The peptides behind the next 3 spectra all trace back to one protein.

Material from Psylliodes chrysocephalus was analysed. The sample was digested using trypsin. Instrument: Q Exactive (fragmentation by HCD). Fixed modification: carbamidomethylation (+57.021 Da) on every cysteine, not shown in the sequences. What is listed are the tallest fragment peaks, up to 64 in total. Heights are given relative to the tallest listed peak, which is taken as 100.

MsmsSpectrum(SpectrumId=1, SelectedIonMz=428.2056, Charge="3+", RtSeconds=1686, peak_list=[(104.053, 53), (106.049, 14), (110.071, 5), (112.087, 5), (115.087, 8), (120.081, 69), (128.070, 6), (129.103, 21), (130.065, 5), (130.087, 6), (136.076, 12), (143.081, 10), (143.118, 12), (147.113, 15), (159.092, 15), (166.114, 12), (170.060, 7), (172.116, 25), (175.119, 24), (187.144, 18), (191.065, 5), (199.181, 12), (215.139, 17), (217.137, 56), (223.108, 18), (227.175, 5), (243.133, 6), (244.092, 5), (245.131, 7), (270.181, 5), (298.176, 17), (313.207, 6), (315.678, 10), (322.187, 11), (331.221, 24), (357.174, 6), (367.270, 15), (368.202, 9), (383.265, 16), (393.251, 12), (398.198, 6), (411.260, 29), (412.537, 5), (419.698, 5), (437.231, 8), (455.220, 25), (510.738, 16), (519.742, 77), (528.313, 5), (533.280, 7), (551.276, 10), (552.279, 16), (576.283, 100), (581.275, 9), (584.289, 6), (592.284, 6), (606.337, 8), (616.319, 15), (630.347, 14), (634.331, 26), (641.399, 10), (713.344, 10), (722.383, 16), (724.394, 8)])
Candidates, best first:
  MLENWYDRR - confident
Annotation: 104.05 [M immonium] | 112.09 [R-NH3 immonium] | 136.08 [Y immonium] | 159.09 [W immonium] | 166.11 [y2(2+)] | 175.12 [y1] | 215.14 [int. LE-CO] | 217.14 [a2] | 243.13 [int. LE] | 244.09 [int. EN] | 245.13 [b2] | 313.21 [y2-H2O] | 331.22 [y2] | 357.17 [int. LEN] | 398.20 [y5(2+)] | 455.22 [y6(2+)] | 510.74 [y7-H2O(2+)] | 519.74 [y7(2+)] | 576.28 [y8(2+)] | 592.28 [y4-NH3]

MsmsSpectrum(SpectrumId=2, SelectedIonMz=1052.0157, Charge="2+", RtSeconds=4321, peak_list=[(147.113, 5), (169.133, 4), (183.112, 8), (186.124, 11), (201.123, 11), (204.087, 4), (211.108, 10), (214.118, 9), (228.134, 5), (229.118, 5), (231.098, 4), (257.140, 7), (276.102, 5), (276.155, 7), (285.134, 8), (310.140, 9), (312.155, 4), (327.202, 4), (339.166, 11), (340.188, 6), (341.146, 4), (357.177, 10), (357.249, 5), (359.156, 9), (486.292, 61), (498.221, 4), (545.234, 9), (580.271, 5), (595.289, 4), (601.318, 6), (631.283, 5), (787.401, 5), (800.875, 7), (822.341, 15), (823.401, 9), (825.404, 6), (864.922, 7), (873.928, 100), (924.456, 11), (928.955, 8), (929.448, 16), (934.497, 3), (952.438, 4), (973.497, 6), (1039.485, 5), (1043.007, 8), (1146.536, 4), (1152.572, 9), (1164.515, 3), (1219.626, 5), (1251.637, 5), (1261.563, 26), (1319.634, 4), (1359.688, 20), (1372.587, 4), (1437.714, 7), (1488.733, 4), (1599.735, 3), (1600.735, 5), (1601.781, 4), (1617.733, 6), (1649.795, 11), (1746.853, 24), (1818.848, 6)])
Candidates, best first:
  EVQPPDWVLDHWDPLEK - confident
Annotation: 147.11 [y1] | 201.12 [a2] | 211.11 [b2-H2O] | 228.13 [int. VQ] | 229.12 [b2] | 276.16 [y2] | 310.14 [int. PPD] | 339.17 [b3-H2O] | 340.19 [int. PLE] | 357.18 [b3] | 486.29 [y4] | 595.29 [int. PPDWV] | 601.32 [y5] | 787.40 [y6] | 825.40 [y13(2+)] | 864.92 [y14-H2O(2+)] | 873.93 [y14(2+)] | 924.46 [y7] | 928.96 [y15-H2O(2+)] | 929.45 [y15-NH3(2+)] | 1039.49 [y8] | 1043.01 [prec-H2O(2+)] | 1152.57 [y9] | 1251.64 [y10] | 1437.71 [y11] | 1599.74 [b13-H2O] | 1600.74 [b13-H2O 13C] | 1617.73 [b13] | 1649.80 [y13] | 1746.85 [y14]
Apparently also in the isolation window: GM(+15.99)ALNLEPDNVGVVVFGNDK [z=2] - 276.10 [b3] | 580.27 [y5] | 934.50 [y9] | 1359.69 [y13] | 1488.73 [y14]

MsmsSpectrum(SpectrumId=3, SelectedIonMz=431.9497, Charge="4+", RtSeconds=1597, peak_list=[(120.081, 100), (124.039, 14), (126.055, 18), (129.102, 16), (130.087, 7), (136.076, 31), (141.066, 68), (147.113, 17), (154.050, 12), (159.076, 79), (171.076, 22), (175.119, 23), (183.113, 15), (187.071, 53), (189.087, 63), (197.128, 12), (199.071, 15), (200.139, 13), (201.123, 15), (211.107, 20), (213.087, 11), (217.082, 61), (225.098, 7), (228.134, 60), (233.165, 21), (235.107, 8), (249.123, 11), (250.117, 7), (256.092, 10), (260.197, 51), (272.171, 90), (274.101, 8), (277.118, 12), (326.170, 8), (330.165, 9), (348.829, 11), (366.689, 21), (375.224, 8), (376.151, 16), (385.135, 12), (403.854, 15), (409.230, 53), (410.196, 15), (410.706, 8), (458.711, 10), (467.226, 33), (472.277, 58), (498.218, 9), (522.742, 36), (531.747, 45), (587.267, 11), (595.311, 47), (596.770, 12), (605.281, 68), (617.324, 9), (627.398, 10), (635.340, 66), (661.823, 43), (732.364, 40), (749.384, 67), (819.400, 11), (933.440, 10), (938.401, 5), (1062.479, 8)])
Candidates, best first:
  GESELFENSHWHPR - confident
Annotation: 120.08 [F immonium] | 159.08 [a2] | 175.12 [y1] | 187.07 [b2] | 189.09 [int. ES-CO] | 199.07 [int. ES-H2O] | 217.08 [int. ES] | 225.10 [int. SH] | 249.12 [int. FE-CO] | 256.09 [b3-H2O] | 272.17 [y2] | 274.10 [b3] | 277.12 [int. FE] | 330.17 [int. SEL] | 366.69 [y5(2+)] | 385.14 [b4-H2O] | 403.85 [y9(3+)] | 409.23 [y3] | 458.71 [y7-NH3(2+)] | 467.23 [y7(2+)] | 498.22 [b5-H2O] | 522.74 [y8-H2O(2+)] | 531.75 [y8(2+)] | 595.31 [y4] | 596.77 [y9-NH3(2+)] | 605.28 [y9(2+)] | 661.82 [y10(2+)] | 732.36 [y5] | 819.40 [y6] | 933.44 [y7] | 1062.48 [y8]
Apparently also in the isolation window: INYPDIK [z=2] - 147.11 [y1] | 228.13 [b2] | 260.20 [y2] | 375.22 [y3] | 472.28 [y4] | 635.34 [y5] | 749.38 [y6]

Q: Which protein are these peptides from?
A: NADH dehydrogenase [ubiquinone] 1 beta subcomplex subunit 9 (PSYICH_LOCUS13901, A0A9P0DBY4).

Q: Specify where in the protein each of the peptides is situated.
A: MLENWYDRR (25-33), GESELFENSHWHPR (66-79), EVQPPDWVLDHWDPLEK (93-109).

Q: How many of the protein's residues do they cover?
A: covered=40; length=143 residues; coverage=28%